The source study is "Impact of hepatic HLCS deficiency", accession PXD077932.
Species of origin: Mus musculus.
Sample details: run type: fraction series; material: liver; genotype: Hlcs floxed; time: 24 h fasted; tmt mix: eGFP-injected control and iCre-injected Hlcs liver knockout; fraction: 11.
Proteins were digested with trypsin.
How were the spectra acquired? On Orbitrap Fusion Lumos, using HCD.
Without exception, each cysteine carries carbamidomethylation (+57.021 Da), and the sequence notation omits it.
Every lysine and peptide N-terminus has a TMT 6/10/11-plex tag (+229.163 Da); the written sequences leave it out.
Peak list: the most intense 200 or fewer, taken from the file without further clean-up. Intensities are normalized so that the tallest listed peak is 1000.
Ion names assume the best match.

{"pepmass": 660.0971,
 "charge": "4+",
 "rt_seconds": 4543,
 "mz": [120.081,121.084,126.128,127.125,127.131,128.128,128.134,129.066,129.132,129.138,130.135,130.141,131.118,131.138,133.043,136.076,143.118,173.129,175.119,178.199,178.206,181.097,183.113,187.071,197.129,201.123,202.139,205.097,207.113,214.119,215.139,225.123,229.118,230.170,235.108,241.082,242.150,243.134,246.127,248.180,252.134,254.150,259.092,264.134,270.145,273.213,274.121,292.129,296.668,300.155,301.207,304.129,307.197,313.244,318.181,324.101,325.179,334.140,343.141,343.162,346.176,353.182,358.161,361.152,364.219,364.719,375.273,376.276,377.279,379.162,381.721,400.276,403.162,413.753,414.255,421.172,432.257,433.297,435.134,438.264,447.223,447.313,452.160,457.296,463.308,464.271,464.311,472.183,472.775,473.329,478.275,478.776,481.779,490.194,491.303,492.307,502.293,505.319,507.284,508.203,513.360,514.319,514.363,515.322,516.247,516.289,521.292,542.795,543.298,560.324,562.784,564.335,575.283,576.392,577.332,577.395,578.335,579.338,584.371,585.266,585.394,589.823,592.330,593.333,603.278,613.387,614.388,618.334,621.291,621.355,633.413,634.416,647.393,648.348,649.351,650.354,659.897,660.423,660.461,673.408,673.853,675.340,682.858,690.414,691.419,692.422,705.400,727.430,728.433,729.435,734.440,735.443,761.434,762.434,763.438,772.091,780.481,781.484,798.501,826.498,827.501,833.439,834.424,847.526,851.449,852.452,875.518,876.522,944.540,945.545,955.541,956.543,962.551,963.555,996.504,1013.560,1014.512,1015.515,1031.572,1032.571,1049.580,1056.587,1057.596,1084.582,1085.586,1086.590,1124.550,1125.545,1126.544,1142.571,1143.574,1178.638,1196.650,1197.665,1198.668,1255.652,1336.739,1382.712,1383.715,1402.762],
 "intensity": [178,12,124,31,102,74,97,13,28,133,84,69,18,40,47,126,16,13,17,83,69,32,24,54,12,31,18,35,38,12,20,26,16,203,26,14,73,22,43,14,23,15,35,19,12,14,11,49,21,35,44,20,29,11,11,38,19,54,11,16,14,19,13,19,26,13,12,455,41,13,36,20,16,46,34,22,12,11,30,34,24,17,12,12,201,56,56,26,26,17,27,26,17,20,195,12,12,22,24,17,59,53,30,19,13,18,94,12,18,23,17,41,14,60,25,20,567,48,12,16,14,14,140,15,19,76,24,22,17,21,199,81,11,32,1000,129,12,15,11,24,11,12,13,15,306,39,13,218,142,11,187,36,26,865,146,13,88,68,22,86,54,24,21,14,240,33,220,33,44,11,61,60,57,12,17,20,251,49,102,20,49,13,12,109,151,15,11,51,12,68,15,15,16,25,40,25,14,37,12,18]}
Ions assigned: 376.28 y1 +K, 491.30 y2 +D, 578.34 y3 +S, 691.42 y4 +L, 851.45 y5 +C, 1014.51 y6 +Y, 1142.57 y7 +Q, 1255.65 y8 +L, 301.21 b1 +A, 464.27 b2 +Y, 521.29 b3 +G, 592.33 b4 +A, 649.35 b5 +G, 762.43 b6 +L, 875.52 b7 +L, 962.55 b8 +S, 1049.58 b9 +S, 1196.65 b10 +F, 1382.71 b12 +GE, 560.32 y3-H2O, 673.41 y4-H2O, 833.44 y5-H2O, 834.42 y5-NH3, 996.50 y6-H2O, 1124.55 y7-H2O, 1125.55 y7-NH3, 562.78 y7-H2O 2+, 944.54 b8-H2O, 1031.57 b9-H2O, 1178.64 b10-H2O, 273.21 a1, 564.34 a4, 621.36 a5, 734.44 a6, 847.53 a7, 129.07 internal GA, 173.13 internal LS-CO, 183.11 internal LS-H2O, 187.07 internal GE, 201.12 internal LS, 205.10 internal FG, 207.11 internal SF-CO, 215.14 internal EL-CO, 225.12 internal EL-H2O, 235.11 internal SF, 242.15 internal LQ, 243.13 internal EL, 246.13 internal CL-CO, 264.13 internal QY-CO, 274.12 internal CL, 292.13 internal QY, 300.16 internal GEL, 324.10 internal YC, 334.14 internal FGE, 343.14 internal CLS-H2O, 361.15 internal CLS, 379.16 internal SSFG, 421.17 internal SFGE, 447.22 internal FGEL, 452.16 internal QYC, 120.08 imm(F), 133.04 imm(C(cam)), 136.08 imm(Y), 230.17 tag ion, 126.13 reporter, 127.13 reporter, 127.13 reporter, 128.13 reporter, 128.13 reporter, 129.13 reporter, 129.14 reporter, 130.14 reporter, 130.14 reporter, 131.14 reporter, 121.08 imm(F) isotope, 377.28 y1 isotope, 492.31 y2 isotope, 579.34 y3 isotope, 593.33 b4 isotope, 650.35 b5 isotope, 692.42 y4 isotope, 735.44 a6 isotope, 763.44 b6 isotope, 852.45 y5 isotope, 876.52 b7 isotope, 945.55 b8-H2O isotope, 963.56 b8 isotope, 1015.52 y6 isotope, 1032.57 b9-H2O isotope, 1126.54 y7-NH3 isotope, 1143.57 y7 isotope, 1383.72 b12 isotope
What it could be:
#1 AYGAGLLSSFGELQYCLSDK 99%
Monoisotopic mass: 2636.3562 Da
Precursor mass error: +1.2 ppm
Share of listed intensity explained: 69%
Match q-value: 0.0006
Taxon: Mus musculus